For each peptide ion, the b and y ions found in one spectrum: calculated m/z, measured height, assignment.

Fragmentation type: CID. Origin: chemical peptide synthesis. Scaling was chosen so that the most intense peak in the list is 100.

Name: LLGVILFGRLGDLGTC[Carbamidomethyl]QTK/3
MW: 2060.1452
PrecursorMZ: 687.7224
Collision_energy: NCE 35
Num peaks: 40
227.1754 7 b2
284.1969 3 b3
347.6631 4 y6++
376.2191 1 y3
383.2653 16 b4
404.2051 7 y7++
461.7186 2 y8++
485.3158 6 b9++
490.2293 3 y9++
496.3493 10 b5
536.2497 4 y4
541.8578 5 b10++
546.7713 3 y10++
570.3686 8 b11++
609.4334 13 b6
624.8219 11 y11++
627.8821 14 b12++
637.2974 8 y5
653.3326 36 y12++
694.3188 10 y6
712.9348 4 b14++
726.8668 40 y13++
756.5018 9 b7
763.4587 6 b15++
783.4089 43 y14++
807.4029 7 y7
813.5233 9 b8
839.9509 81 y15++
843.4740 4 b16++
889.4851 9 y16++
907.5033 5 b17++
917.9958 100 y17++
922.4299 8 y8
958.0271 7 b18++
969.6244 2 b9
974.5378 8 y18++
979.4513 4 y9
1082.7085 1 b10
1092.5354 3 y10
1254.7568 2 b12

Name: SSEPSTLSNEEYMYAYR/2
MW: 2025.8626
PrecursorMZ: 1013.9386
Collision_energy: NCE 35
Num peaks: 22
338.1823 2 y2
409.2194 6 y3
572.2827 10 y4
702.3304 5 b7
703.3232 10 y5
789.3625 2 b8
862.3853 100 y14++
866.3865 9 y6
995.4291 11 y7
1124.4717 7 y8
1161.4906 2 b11
1238.5146 10 y9
1324.5540 3 b12
1325.5466 40 y10
1438.6307 11 y11
1455.5944 3 b13
1539.6785 4 y12
1618.6577 3 b14
1626.7104 1 y13
1689.6948 2 b15
1723.7632 3 y14
1852.7582 1 b16

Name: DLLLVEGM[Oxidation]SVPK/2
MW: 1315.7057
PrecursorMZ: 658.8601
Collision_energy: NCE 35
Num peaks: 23
229.1183 13 b2
244.1656 81 y2
342.2024 40 b3
343.2340 21 y3
430.2660 10 y4
431.7206 3 y8++
455.2864 39 b4
488.2626 5 y9++
544.8046 28 y10++
554.3548 40 b5
577.3014 8 y5
601.3467 3 y11++
634.3229 50 y6
683.3974 27 b6
740.4189 6 b7
763.3655 82 y7
862.4339 82 y8
887.4543 12 b8
974.4863 27 b9
975.5179 48 y9
1073.5547 100 b10
1088.6021 4 y10
1170.6075 3 b11